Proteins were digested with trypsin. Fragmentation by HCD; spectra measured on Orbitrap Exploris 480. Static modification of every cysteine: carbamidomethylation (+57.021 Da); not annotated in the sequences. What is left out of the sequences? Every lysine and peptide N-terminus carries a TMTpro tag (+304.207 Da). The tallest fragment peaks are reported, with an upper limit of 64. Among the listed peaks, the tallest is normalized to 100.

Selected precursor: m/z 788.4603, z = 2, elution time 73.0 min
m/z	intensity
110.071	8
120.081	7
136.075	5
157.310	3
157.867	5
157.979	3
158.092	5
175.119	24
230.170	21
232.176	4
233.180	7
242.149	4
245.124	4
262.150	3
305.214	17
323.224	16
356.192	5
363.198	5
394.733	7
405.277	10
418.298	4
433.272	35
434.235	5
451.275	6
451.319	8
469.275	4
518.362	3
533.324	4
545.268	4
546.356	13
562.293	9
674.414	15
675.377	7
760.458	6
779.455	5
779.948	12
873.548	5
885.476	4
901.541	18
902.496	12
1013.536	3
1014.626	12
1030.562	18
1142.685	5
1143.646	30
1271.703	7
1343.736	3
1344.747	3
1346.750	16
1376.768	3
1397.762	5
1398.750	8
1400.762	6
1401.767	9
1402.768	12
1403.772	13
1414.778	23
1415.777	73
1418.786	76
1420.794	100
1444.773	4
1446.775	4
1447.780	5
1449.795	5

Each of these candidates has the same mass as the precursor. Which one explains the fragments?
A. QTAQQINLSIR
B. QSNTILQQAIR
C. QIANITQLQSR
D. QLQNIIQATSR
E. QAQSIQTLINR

Option D: QLQNIIQATSR. Count of matched b and y ions: 3 for A, 3 for B, 6 for C, 16 for D and 3 for E.

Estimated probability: 0.99
Peaks accounted for:
| m/z | ion |
|---|---|
| 158.092 | y1-NH3 |
| 175.119 | y1 |
| 245.124 | y2-NH3 |
| 262.150 | y2 |
| 305.214 | intact tag |
| 356.192 | internal LQN |
| 363.198 | y3 |
| 394.733 | y7(2+) |
| 405.277 | a1 |
| 433.272 | b1 |
| 434.235 | y4 |
| 469.275 | internal LQNI |
| 518.362 | a2 |
| 545.268 | y5-NH3 |
| 546.356 | b2 |
| 562.293 | y5 |
| 674.414 | b3 |
| 675.377 | y6 |
| 779.455 | precursor-H2O(2+) |
| 779.948 | precursor-NH3(2+) |
| 873.548 | a5 |
| 885.476 | y8-NH3 |
| 901.541 | b5 |
| 902.496 | y8 |
| 1013.536 | y9-NH3 |
| 1014.626 | b6 |
| 1030.562 | y9 |
| 1142.685 | b7 |
| 1143.646 | y10 |